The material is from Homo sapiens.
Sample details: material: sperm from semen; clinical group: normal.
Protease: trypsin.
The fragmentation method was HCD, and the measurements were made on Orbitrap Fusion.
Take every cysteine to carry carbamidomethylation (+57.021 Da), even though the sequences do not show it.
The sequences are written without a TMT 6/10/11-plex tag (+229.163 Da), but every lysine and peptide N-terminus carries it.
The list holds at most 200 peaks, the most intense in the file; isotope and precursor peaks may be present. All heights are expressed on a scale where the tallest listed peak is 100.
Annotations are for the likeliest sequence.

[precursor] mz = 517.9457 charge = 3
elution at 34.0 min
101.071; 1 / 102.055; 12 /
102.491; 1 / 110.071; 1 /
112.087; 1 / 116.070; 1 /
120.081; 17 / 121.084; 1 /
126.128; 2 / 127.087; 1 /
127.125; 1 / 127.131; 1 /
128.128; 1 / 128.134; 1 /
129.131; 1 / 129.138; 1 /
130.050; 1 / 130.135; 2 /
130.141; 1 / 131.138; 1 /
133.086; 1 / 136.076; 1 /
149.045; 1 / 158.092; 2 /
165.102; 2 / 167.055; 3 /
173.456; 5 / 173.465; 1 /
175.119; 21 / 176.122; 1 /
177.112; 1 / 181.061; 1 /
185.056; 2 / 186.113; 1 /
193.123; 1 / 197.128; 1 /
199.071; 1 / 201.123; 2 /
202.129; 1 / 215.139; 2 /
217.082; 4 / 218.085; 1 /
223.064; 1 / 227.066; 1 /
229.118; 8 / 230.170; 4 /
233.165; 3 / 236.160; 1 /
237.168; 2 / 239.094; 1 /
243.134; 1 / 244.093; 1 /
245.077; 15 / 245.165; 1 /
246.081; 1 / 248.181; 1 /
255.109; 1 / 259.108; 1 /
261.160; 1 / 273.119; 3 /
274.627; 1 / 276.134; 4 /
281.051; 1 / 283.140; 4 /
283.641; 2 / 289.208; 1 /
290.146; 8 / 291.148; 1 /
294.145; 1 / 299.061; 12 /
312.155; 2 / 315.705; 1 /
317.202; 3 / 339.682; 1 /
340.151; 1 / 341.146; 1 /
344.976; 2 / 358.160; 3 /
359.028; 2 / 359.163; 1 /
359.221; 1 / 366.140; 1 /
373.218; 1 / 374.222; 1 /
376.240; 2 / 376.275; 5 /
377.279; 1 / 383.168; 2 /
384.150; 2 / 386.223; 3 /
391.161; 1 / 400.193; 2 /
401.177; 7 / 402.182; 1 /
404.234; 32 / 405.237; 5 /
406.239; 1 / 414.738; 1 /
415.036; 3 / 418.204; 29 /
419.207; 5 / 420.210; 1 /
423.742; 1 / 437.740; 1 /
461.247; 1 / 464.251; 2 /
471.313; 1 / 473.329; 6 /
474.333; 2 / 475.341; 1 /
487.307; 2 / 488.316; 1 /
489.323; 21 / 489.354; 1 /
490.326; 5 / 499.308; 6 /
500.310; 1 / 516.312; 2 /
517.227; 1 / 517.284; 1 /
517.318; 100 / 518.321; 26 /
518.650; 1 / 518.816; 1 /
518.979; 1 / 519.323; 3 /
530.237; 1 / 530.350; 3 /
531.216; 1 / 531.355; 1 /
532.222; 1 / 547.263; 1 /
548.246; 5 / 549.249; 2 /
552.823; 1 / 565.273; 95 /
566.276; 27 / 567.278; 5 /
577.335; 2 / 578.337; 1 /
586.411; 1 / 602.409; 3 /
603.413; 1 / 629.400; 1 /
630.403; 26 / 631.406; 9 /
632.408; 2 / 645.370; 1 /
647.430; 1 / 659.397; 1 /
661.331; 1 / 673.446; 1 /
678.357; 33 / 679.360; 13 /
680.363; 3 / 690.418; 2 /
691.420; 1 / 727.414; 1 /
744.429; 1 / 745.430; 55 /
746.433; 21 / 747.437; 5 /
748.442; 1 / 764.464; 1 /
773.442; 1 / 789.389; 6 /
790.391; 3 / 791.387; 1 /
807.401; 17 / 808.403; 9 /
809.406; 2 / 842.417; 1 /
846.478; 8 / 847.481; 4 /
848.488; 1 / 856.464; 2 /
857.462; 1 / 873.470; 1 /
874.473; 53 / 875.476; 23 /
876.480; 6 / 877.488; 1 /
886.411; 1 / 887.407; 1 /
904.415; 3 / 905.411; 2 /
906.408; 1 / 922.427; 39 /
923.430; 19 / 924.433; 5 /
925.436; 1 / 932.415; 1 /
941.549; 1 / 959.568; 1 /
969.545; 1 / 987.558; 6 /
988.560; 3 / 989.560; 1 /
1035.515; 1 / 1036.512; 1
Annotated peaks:
- 175.119: y1+
- 290.146: y2+
- 418.204: y3+
- 565.273: y4+
- 283.140: y4++
- 678.357: y5+
- 339.682: y5++
- 807.401: y6+
- 922.427: y7+
- 1035.515: y8+
- 317.202: b1+
- 404.234: b2+
- 630.403: b4+
- 745.430: b5+
- 874.473: b6+
- 987.558: b7+
- 158.092: y1-NH3+
- 273.119: y2-NH3+
- 400.193: y3-H2O+
- 401.177: y3-NH3+
- 547.263: y4-H2O+
- 548.246: y4-NH3+
- 274.627: y4-NH3++
- 661.331: y5-NH3+
- 789.389: y6-H2O+
- 904.415: y7-H2O+
- 386.223: b2-H2O+
- 499.308: b3-H2O+
- 727.414: b5-H2O+
- 856.464: b6-H2O+
- 969.545: b7-H2O+
- 289.208: a1+
- 376.240: a2+
- 489.323: a3+
- 602.409: a4+
- 846.478: a6+
- 201.123: int(SI)
- 215.139: int(EL-CO)
- 217.082: int(DE-CO)
- 227.066: int(DE-H2O)
- 229.118: int(ID)
- 233.165: int(LF-CO)
- 243.134: int(EL)
- 244.093: int(QD)
- 245.077: int(DE)
- 261.160: int(LF)
- 276.134: int(FQ)
- 340.151: int(IDE-H2O)
- 358.160: int(IDE)
- 391.161: int(FQD)
- 101.071: imm Q
- 102.055: imm E
- 112.087: imm R-NH3
- 120.081: imm F
- 230.170: intact tag
- 126.128: reporter
- 127.125: reporter
- 127.131: reporter
- 128.128: reporter
- 128.134: reporter
- 129.131: reporter
- 129.138: reporter
- 130.135: reporter
- 130.141: reporter
- 131.138: reporter
- 121.084: imm F M+1
- 176.122: y1+ M+1
- 218.085: int(DE-CO) M+1
- 246.081: int(DE) M+1
- 283.641: y4++ M+1
- 291.148: y2+ M+1
- 359.163: int(IDE) M+1
- 402.182: y3-NH3+ M+1
- 405.237: b2+ M+1
- 406.239: b2+ M+2
- 419.207: y3+ M+1
- 420.210: y3+ M+2
- 490.326: a3+ M+1
- 500.310: b3-H2O+ M+1
- 549.249: y4-NH3+ M+1
- 566.276: y4+ M+1
- 567.278: y4+ M+2
- 603.413: a4+ M+1
- 631.406: b4+ M+1
- 632.408: b4+ M+2
- 679.360: y5+ M+1
- 680.363: y5+ M+2
- 746.433: b5+ M+1
- 747.437: b5+ M+2
- 748.442: b5+ M+3
- 790.391: y6-H2O+ M+1
- 808.403: y6+ M+1
- 809.406: y6+ M+2
- 847.481: a6+ M+1
- 848.488: a6+ M+2
- 857.462: b6-H2O+ M+1
- 875.476: b6+ M+1
- 876.480: b6+ M+2
- 877.488: b6+ M+3
- 905.411: y7-H2O+ M+1
- 906.408: y7-H2O+ M+2
- 923.430: y7+ M+1
- 924.433: y7+ M+2
- 925.436: y7+ M+3
- 988.560: b7+ M+1
- 989.560: b7+ M+2
- 1036.512: y8+ M+1
Assignment: SSIIDELFQDR
Assignment confidence: 99%
Molecular formula: C65[13C]4H111N16[15N]O23 | Precursor error: +0.6 ppm | Bond coverage: 10 of 10 | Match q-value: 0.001 | Organism: Homo sapiens | Stretches of unproven order: none